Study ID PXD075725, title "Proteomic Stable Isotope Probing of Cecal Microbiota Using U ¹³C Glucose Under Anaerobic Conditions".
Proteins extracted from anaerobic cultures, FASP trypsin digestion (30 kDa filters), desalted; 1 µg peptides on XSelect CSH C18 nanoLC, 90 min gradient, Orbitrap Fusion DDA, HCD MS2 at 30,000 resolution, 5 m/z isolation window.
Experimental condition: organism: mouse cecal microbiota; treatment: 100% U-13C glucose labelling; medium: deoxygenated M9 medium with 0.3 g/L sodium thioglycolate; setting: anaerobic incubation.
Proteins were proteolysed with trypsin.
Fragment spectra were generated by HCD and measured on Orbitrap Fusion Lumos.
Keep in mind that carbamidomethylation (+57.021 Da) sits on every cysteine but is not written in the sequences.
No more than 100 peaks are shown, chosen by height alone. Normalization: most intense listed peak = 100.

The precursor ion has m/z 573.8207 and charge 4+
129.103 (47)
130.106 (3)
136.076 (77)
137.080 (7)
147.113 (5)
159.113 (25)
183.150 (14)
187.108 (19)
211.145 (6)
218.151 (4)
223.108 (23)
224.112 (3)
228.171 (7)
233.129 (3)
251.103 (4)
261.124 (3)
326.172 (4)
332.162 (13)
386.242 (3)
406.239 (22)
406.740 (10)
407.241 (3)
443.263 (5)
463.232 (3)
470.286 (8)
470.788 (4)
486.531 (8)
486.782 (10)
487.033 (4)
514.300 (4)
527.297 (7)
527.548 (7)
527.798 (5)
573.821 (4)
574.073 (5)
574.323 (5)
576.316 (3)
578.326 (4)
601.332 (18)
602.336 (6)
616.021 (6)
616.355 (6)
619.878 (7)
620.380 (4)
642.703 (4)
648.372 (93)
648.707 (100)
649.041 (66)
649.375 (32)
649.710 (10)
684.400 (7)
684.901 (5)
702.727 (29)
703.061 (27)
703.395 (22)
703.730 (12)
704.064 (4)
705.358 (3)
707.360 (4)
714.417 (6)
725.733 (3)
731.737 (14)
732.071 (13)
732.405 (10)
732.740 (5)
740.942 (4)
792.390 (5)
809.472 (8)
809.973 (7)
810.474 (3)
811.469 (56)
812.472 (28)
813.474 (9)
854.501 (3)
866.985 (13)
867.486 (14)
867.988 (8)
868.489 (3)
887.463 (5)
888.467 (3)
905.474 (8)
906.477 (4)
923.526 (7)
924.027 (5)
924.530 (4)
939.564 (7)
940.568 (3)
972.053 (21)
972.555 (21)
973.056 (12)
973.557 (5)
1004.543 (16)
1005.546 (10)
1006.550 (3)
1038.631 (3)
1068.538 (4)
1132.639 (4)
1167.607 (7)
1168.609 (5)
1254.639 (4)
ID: VSYPIDHIESIVKPISAGPAAK (prob. 0.99)
Modified residues: none | Molecular formula: C105H170N26O31 | Theoretical neutral mass: 2291.2525 Da | Precursor error: +0.5 ppm | Bonds covered: 19 of 21 | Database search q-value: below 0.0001
Fragment annotation:
129.103 y1-H2O
130.106 y1-H2O 13C
136.076 imm Y
137.080 imm Y 13C
147.113 y1
159.113 a2
183.150 internal-PI-CO
187.108 b2
211.145 internal-PI
218.151 y2
223.108 internal-SY-CO
224.112 internal-SY-CO 13C
228.171 internal-VK
233.129 internal-YP-CO
251.103 internal-SY
261.124 internal-YP
326.172 internal-PID
332.162 b3-H2O
386.242 y4
406.239 y9 2+
406.740 y9 2+ 13C
407.241 y9 2+ 13C2
443.263 y5
463.232 internal-PIDH
470.286 y10 2+
470.788 y10 2+ 13C
486.531 y19 4+
486.782 y19 4+ 13C
487.033 y19 4+ 13C2
514.300 y6
527.297 y20 4+
527.548 y20 4+ 13C
527.798 y20 4+ 13C2
573.821 parent 4+
574.073 parent 4+ 13C
574.323 parent 4+ 13C2
576.316 internal-PIDHI
578.326 y17 3+
601.332 y7
602.336 y7 13C
616.021 y18 3+
616.355 y18 3+ 13C
619.878 y13 2+
620.380 y13 2+ 13C
648.372 y19 3+
648.707 y19 3+ 13C
649.041 y19 3+ 13C2
649.375 y19 3+ 13C3
684.400 y14 2+
684.901 y14 2+ 13C
702.727 y20 3+
703.061 y20 3+ 13C
703.395 y20 3+ 13C2
703.730 y20 3+ 13C3
705.358 internal-PIDHIE
714.417 y8
731.737 y21 3+
732.071 y21 3+ 13C
732.405 y21 3+ 13C2
732.740 y21 3+ 13C3
740.942 y15 2+
809.472 y16 2+
809.973 y16 2+ 13C
810.474 y16 2+ 13C2
811.469 y9
812.472 y9 13C
813.474 y9 13C2
866.985 y17 2+
867.486 y17 2+ 13C
867.988 y17 2+ 13C2
868.489 y17 2+ 13C3
923.526 y18 2+
924.027 y18 2+ 13C
924.530 y18 2+ 13C2
939.564 y10
940.568 y10 13C
972.053 y19 2+
972.555 y19 2+ 13C
973.056 y19 2+ 13C2
973.557 y19 2+ 13C3
1038.631 y11
1254.639 b11